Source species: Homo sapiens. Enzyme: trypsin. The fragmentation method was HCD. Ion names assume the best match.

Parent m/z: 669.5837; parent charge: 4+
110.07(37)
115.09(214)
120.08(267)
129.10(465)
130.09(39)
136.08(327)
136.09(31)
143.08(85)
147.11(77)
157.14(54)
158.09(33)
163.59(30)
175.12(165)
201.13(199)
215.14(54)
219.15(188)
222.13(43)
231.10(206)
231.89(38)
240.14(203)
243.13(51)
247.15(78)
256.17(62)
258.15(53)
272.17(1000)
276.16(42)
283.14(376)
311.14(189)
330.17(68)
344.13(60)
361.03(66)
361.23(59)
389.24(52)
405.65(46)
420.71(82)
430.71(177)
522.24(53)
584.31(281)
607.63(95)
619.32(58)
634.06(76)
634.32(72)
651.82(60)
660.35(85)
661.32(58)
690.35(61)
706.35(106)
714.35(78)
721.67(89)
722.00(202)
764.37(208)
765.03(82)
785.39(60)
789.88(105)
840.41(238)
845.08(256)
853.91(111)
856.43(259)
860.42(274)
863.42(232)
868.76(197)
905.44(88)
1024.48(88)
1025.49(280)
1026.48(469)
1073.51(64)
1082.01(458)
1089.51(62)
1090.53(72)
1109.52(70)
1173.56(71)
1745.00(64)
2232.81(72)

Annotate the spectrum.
{"y1 +K": 147.11, "y2 +E": 276.16, "y3 +L": 389.24, "y6 +GEM": 706.35, "y11(2+)": 660.35, "y14(2+) +EEE": 853.91, "y18(2+)": 1082.01, "y18(3+)": 721.67, "y19(3+) +K": 764.37, "y21(3+) +LE": 845.08, "y21(4+)": 634.06, "y22(3+) +A": 868.76, "b2 +AA": 143.08, "b3 +L": 256.17, "b8": 856.43, "y1-H2O": 129.10, "y1-NH3": 130.09, "y2-H2O": 258.15, "y10-H2O": 1173.56, "y11-NH3(2+)": 651.82, "y17-H2O(2+)": 1024.48, "y18-NH3(2+)": 1073.51, "a2": 115.09, "int PMD": 344.13, "y21(4+) iso1": 634.32, "y18(3+) iso1": 722.00}

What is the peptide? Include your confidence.
  AALEKPMDLEEEKKQNDGEMLEK (prob. 99%)